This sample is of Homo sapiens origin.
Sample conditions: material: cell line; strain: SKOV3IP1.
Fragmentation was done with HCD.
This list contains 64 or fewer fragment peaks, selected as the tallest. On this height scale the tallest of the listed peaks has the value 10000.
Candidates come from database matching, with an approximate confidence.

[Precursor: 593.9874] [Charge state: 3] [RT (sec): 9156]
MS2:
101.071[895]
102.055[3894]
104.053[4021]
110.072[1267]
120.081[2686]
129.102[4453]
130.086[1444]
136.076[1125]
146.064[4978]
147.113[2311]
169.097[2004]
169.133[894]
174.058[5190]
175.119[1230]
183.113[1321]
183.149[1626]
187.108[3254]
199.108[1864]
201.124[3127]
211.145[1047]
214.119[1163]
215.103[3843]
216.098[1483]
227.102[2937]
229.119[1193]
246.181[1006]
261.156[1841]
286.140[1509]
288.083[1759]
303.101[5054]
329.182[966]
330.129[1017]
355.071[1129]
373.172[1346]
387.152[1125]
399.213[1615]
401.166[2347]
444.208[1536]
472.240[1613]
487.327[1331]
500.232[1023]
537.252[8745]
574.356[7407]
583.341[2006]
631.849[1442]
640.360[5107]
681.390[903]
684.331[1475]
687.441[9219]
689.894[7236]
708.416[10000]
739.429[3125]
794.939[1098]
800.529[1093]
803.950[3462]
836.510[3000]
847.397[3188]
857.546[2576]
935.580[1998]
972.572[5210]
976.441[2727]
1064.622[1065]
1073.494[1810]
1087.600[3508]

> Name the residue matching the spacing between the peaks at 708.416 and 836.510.
Between the peaks lies a gap of 128.094, matching lysine (K), for which the residue mass is 128.095.

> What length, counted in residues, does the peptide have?
It contains 15 residues.

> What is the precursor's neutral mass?
The neutral mass is 1778.940 Da, from (m/z − 1.00728) × 3.

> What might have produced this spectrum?
(+42.01)-MEVVNTEVKPVIHSR [0.99]

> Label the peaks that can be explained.
y1 at 175.119, y3 at 399.213, y6 at 708.416, y7 at 836.510, y8 at 935.580, y9 at 1064.622, y10²⁺ at 583.341, y11²⁺ at 640.360, y12²⁺ at 689.894, y13²⁺ at 739.429, y14²⁺ at 803.950, b1 at 174.058, b2 at 303.101, y11-NH3²⁺ at 631.849, y14-H2O²⁺ at 794.939, a1 at 146.064, VNTE internal at 444.208, imm. E at 102.055, imm. M at 104.053, imm. H at 110.072

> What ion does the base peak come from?
m/z 708.416 is labelled y6, which refers to the last 6 residues (PVIHSR), charge 1+.